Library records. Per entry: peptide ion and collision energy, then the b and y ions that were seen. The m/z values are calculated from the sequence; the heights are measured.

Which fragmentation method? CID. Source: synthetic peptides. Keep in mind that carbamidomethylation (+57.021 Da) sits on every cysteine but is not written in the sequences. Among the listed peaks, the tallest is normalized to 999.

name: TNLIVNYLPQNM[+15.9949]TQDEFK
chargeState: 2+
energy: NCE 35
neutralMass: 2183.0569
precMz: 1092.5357
masses: [329.182,423.224,442.266,538.251,541.334,578.751,655.377,666.309,765.351,767.357,818.441,822.372,871.906,914.392,928.448,931.525,984.990,1028.435,1028.578,1042.012,1156.494,1156.636,1253.547,1270.679,1366.631,1417.714,1518.762,1529.694,1643.737,1646.821,1742.805,1855.890,1890.890,1968.974]
heights: [6,12,18,15,26,4,14,6,14,24,87,13,14,239,26,227,18,74,74,8,22,22,999,6,186,7,9,69,111,16,58,2,16,2]
label: ["b3","y3","b4","y4","b5","y9 2+","b6","y5","y12 2+","y6","b7","y13 2+","y14 2+","y7","y15 2+","b8","y16 2+","y8","b9","y17 2+","y9","b10","y10","b11","y11","b12","b13","y12","y13","b14","y14","y15","b16","y16"]

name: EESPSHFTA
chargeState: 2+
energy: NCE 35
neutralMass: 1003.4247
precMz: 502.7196
masses: [191.103,238.119,259.092,330.161,338.171,346.124,373.677,438.198,458.196,475.230,530.209,562.262,659.315,667.268,746.347,814.337,915.384]
heights: [167,4,182,999,94,76,879,18,667,576,3,122,731,36,608,61,30]
label: ["y2","y4 2+","b2","y6 2+","y3","b3","y7 2+","y8 2+","b8 2+","y4","b5","y5","y6","b6","y7","b7","b8"]

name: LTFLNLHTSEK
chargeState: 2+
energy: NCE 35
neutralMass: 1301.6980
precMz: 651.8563
masses: [215.139,276.155,301.151,362.207,363.187,414.714,420.242,464.235,470.766,471.256,475.292,514.282,544.790,578.803,589.334,595.314,601.294,702.419,714.378,828.421,839.477,940.525,941.505,1027.557,1088.573,1156.600,1189.621]
heights: [33,19,8,71,150,19,6,276,3,42,49,26,999,22,58,294,400,87,256,615,207,124,350,36,294,100,21]
label: ["b2","y2","y5 2+","b3","y3","y7 2+","b7 2+","y4","b8 2+","y8 2+","b4","b9 2+","y9 2+","b10 2+","b5","y10 2+","y5","b6","y6","y7","b7","b8","y8","b9","y9","b10","y10"]

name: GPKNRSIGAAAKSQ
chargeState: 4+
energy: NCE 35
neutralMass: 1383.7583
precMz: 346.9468
masses: [147.076,155.081,181.605,185.112,199.113,217.124,234.108,251.817,252.642,270.824,277.164,283.176,288.161,294.503,318.182,320.680,330.189,341.861,362.203,368.204,373.214,377.222,384.560,397.219,405.733,410.902,413.570,433.241,441.251,476.770,504.278,512.288,551.802,553.320,575.315,576.336,632.336,640.353,664.376,753.437]
heights: [3,1,1,1,2,81,15,1,168,6,1,1,8,26,80,1,1,1,80,1,1,7,15,1,176,1,15,260,999,350,46,23,1,1,1,3,1,1,1,1]
label: ["y1","b2","y3 2+","b5 3+","b4 2+","y4 2+","y2","b7 3+","y5 2+","b8 3+","b5 2+","b3","y6 2+","b9 3+","b10 3+","b6 2+","y10 3+","b11 3+","y3","y11 3+","y8 2+","b7 2+","b12 3+","b4","b8 2+","y12 3+","b13 3+","y4","b9 2+","b10 2+","y5","b11 2+","y11 2+","b5","y6","b12 2+","y7","b6","y13 2+","b7"]

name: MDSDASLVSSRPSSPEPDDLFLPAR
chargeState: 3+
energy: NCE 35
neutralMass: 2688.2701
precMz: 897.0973
masses: [302.184,334.107,343.209,416.240,449.134,456.293,520.171,522.280,575.264,603.361,607.203,623.790,635.327,667.306,678.843,710.822,716.445,720.287,722.359,759.349,770.886,819.355,823.870,831.472,848.936,872.396,892.452,906.387,929.910,935.968,946.499,985.503,987.423,993.419,1042.045,1043.552,1085.561,1117.500,1121.079,1149.521,1172.595,1174.042,1222.568,1246.573,1258.087,1269.647,1333.605,1356.679,1420.637,1443.711,1517.690,1540.764,1646.733,1696.865]
heights: [1,6,35,1,16,37,25,60,20,56,19,4,92,8,32,45,74,80,13,11,358,134,113,55,182,4,1,11,5,999,10,771,31,18,268,283,352,30,119,164,11,79,126,1,4,68,17,12,53,5,1,31,20,1]
label: ["y5 2+","b3","y3","y7 2+","b4","y4","b5","y9 2+","b11 2+","y5","b6","b12 2+","y11 2+","b13 2+","y12 2+","b14 2+","y6","b7","y13 2+","b15 2+","y14 2+","b8","b16 2+","y7","y15 2+","b17 2+","y16 2+","b9","b18 2+","y17 2+","y8","y18 2+","b19 2+","b10","y19 2+","y9","y20 2+","b21 2+","y21 2+","b11","y10","b22 2+","b23 2+","b12","b24 2+","y11","b13","y12","b14","y13","b15","y14","b16","y15"]

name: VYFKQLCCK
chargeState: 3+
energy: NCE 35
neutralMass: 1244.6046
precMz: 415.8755
masses: [147.113,263.139,290.633,307.143,333.684,354.662,390.226,410.207,467.174,492.244,538.302,550.257,573.775,580.258,666.361,708.317,779.445,836.412,939.476]
heights: [2,198,3,3,1,2,6,9,18,999,4,1,490,12,2,18,1,1,1]
label: ["y1","b2","y4 2+","y2","b5 2+","y5 2+","b6 2+","b3","y3","y7 2+","b4","b8 2+","y8 2+","y4","b5","y5","b6","y6","b7"]

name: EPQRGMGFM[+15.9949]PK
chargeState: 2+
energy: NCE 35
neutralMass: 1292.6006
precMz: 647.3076
masses: [227.103,244.166,284.646,298.149,350.166,355.161,391.201,392.180,452.211,470.231,511.262,525.728,534.260,538.269,568.284,574.255,582.786,595.291,699.324,726.331,756.346,783.353,903.414,939.454,1050.450,1067.512,1147.502,1164.565]
heights: [11,113,1,17,5,7,30,13,9,18,28,30,70,64,24,26,999,66,24,10,12,49,54,4,180,5,18,2]
label: ["b2","y2","b5 2+","y5 2+","b6 2+","b3","y3","y7 2+","b8 2+","y8 2+","b4","b9 2+","y9 2+","y4","b5","b10 2+","y10 2+","y5","b6","y6","b7","y7","b8","y8","b9","y9","b10","y10"]

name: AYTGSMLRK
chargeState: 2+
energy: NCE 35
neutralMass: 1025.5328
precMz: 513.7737
masses: [147.113,235.108,274.173,303.214,336.155,346.200,393.177,396.723,416.298,478.255,480.209,547.338,611.249,634.370,691.392,724.333,792.440,880.435,955.503]
heights: [17,206,10,62,148,56,29,999,105,88,24,135,8,156,478,6,786,169,5]
label: ["y1","b2","y4 2+","y2","b3","y6 2+","b4","y7 2+","y3","y8 2+","b5","y4","b6","y5","y6","b7","y7","b8","y8"]

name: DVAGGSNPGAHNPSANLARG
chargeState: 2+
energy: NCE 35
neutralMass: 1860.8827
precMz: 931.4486
masses: [286.140,303.178,343.161,400.183,416.262,482.218,487.215,518.768,530.305,539.239,554.286,582.797,587.765,601.258,601.342,631.281,631.323,688.345,688.374,698.310,723.821,731.861,755.332,760.372,780.363,785.426,788.882,815.882,824.401,826.369,873.935,893.933,899.469,963.428,1036.528,1077.471,1107.565,1164.587,1174.524,1261.556,1261.640,1332.593,1375.682,1446.636,1462.715,1519.736,1559.720,1576.757,1630.757,1647.795]
heights: [7,18,8,15,28,3,16,9,68,13,7,3,2,92,92,296,296,123,123,11,5,44,18,80,54,999,250,48,307,80,409,160,542,223,446,507,110,89,18,837,837,37,48,23,13,9,31,20,18,4]
label: ["b3","y3","b4","b5","y4","b11 2+","b6","y10 2+","y5","b12 2+","y11 2+","y12 2+","b13 2+","b7","y6","b14 2+","y13 2+","y14 2+","y7","b8","b16 2+","y15 2+","b9","y16 2+","b17 2+","y8","y17 2+","b18 2+","y18 2+","b10","y19 2+","b19 2+","y9","b11","y10","b12","y11","y12","b13","b14","y13","b15","y14","b16","y15","y16","b17","y17","b18","y18"]

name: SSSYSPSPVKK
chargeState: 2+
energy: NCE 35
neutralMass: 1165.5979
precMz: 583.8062
masses: [175.071,262.103,275.208,279.684,328.211,371.727,374.276,425.167,453.258,471.329,496.774,510.753,512.199,540.290,558.361,609.251,655.414,696.284,742.446,793.336,892.405,905.509,992.541,1020.500,1079.573]
heights: [31,33,76,5,17,92,14,41,149,176,416,56,86,170,77,25,999,111,780,13,115,263,154,106,2]
label: ["b2","b3","y2","y5 2+","y6 2+","y7 2+","y3","b4","y8 2+","y4","y9 2+","b10 2+","b5","y10 2+","y5","b6","y6","b7","y7","b8","b9","y8","y9","b10","y10"]